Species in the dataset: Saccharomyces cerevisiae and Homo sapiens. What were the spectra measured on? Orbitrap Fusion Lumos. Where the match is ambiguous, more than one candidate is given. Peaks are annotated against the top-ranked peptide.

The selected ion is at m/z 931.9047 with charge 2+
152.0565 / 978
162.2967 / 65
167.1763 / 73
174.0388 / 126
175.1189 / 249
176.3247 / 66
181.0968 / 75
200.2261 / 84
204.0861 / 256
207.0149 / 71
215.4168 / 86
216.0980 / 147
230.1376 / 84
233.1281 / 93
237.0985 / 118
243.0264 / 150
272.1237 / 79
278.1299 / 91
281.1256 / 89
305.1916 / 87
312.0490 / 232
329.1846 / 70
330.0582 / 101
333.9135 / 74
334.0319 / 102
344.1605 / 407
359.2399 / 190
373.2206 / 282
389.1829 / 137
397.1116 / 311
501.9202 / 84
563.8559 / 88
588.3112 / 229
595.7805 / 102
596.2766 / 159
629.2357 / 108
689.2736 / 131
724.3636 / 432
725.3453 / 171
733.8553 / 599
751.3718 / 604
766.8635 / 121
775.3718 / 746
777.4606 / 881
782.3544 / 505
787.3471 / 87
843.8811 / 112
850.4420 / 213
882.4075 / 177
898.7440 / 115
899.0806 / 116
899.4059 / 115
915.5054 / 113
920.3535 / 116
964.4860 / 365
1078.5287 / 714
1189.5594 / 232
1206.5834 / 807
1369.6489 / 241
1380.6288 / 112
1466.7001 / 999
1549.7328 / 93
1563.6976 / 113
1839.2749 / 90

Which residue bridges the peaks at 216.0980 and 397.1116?
The step is 181.0136; threonine (T) with phosphorylation has residue mass 181.0140 and matches it.

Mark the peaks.
y(1) at 175.1189 | b(2) at 216.0980 | y(3) at 359.2399 | int. PYQ at 389.1829 | b(3) at 397.1116 | y(5) at 588.3112 | y(12)-NH3 2+ at 725.3453 | y(12) 2+ at 733.8553 | y(6) at 751.3718 | y(13)-H3PO4 2+ at 775.3718 | y(7) at 850.4420 | y(8) at 964.4860 | y(9) at 1078.5287 | y(10)-NH3 at 1189.5594 | y(10) at 1206.5834 | y(11) at 1369.6489 | y(12) at 1466.7001 | y(13)-H3PO4 at 1549.7328

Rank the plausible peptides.
- NTT[Phospho]PYQNNVYNDAIR | 0.99

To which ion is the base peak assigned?
Peak m/z 1466.7001 -> y(12): the last 12 residues (PYQNNVYNDAIR), charge 1+.

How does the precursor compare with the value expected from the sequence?
Compared with the calculated m/z (931.9071), the error amounts to -2.6 ppm.

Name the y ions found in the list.
y1, y3, y5, y6, y7, y8, y9, y10, y11 and y12.